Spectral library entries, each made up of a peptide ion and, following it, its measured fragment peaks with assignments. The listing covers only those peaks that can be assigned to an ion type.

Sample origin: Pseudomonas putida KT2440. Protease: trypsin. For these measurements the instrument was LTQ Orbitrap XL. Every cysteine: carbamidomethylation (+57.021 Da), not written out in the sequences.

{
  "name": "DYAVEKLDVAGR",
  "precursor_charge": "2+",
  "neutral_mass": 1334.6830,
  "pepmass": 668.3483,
  "MZ": [171.112, 251.102, 279.097, 350.133, 402.244, 493.786, 517.272, 529.303, 610.835, 630.359, 758.454, 887.493, 986.567],
  "abundance": [12, 44, 73, 100, 20, 12, 13, 46, 6, 43, 35, 82, 23],
  "assignment": ["int AV", "a2", "b2", "b3", "y4", "y9²⁺", "y5", "y10²⁺", "y11²⁺", "y6", "y7", "y8", "y9"]
}
ID confidence: secure, 99%